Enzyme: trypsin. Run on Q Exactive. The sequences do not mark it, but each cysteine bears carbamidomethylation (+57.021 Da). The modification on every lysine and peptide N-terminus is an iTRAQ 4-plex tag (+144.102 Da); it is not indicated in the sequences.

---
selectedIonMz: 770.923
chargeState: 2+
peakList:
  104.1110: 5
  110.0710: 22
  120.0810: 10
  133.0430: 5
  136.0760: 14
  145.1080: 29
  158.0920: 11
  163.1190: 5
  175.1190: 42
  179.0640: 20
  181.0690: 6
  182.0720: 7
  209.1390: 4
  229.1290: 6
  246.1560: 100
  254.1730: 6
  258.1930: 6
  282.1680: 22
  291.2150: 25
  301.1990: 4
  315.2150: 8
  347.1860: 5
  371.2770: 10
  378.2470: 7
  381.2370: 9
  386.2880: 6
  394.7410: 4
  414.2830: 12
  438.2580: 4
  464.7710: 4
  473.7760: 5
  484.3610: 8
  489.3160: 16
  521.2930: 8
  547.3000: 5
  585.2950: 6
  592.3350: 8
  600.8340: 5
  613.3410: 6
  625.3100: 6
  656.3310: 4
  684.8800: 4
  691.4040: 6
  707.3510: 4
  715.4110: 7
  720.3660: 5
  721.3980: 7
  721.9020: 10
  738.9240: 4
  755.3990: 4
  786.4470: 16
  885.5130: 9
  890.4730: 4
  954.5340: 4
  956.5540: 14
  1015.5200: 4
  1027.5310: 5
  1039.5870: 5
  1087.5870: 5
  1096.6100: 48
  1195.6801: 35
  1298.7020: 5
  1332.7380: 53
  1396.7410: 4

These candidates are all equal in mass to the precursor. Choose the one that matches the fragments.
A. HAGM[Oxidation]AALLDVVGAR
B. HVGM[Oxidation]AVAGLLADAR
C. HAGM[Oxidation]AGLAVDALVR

HVGM[Oxidation]AVAGLLADAR, labeled B. Matching the b and y ions to the spectrum gives 3 for A, 12 for B and 2 for C.

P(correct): 0.99
Peak assignments: 110.0710 immonium H; 145.1080 cleaved tag; 158.0920 y1-NH3; 175.1190 y1; 229.1290 y2-NH3; 246.1560 y2; 254.1730 a1; 282.1680 b1; 381.2370 b2; 438.2580 b3; 521.2930 b4-CH4SO; 585.2950 b4; 592.3350 b5-CH4SO; 656.3310 b5; 691.4040 b6-CH4SO; 715.4110 y7; 738.9240 prec-CH4SO++; 755.3990 b6; 786.4470 y8; 885.5130 y9; 956.5540 y10; 1039.5870 y11-CH4SO; 1096.6100 y12-CH4SO; 1195.6801 y13-CH4SO